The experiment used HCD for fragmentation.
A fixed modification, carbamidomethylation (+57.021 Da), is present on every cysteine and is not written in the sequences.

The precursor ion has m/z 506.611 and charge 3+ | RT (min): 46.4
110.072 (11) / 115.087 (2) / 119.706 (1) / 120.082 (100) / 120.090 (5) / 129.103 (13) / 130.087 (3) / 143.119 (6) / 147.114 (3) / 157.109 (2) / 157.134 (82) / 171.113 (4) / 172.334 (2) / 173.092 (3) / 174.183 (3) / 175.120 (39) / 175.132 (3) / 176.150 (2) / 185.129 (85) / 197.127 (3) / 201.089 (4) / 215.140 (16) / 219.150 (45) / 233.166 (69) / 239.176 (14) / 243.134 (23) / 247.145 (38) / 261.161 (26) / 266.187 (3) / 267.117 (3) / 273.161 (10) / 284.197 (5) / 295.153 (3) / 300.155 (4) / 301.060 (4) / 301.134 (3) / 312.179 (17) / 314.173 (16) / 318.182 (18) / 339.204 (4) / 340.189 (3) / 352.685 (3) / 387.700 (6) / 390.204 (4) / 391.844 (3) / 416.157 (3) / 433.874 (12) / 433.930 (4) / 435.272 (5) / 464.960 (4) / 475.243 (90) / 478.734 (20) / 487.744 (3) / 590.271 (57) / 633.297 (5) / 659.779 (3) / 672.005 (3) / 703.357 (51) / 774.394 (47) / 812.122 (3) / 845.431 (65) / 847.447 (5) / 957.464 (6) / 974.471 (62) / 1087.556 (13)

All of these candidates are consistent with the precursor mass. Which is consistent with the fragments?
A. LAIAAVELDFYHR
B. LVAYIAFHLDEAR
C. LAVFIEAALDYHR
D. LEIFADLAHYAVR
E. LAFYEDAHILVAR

LAVFIEAALDYHR, labeled C.

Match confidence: 99%
Fragment annotation:
| m/z | ion |
|---|---|
| 110.072 | immonium H |
| 120.082 | immonium F |
| 143.119 | int AV-28 |
| 157.109 | y1-18 |
| 157.134 | a2 |
| 171.113 | int AV |
| 173.092 | int EA-28 |
| 175.120 | y1 |
| 185.129 | b2 |
| 201.089 | int EA |
| 215.140 | int IE-28 |
| 219.150 | int VF-28 |
| 233.166 | int FI-28 |
| 243.134 | int IE |
| 247.145 | int VF |
| 261.161 | int FI |
| 266.187 | b3-18 |
| 284.197 | b3 |
| 295.153 | y2-17 |
| 300.155 | int ALD |
| 301.134 | int YH |
| 312.179 | y2 |
| 314.173 | int IEA |
| 318.182 | int AVF |
| 387.700 | y6^2 |
| 390.204 | int FIE |
| 416.157 | int DYH |
| 475.243 | y3 |
| 478.734 | y8-18^2 |
| 487.744 | y8^2 |
| 590.271 | y4 |
| 703.357 | y5 |
| 774.394 | y6 |
| 845.431 | y7 |
| 974.471 | y8 |
| 1087.556 | y9 |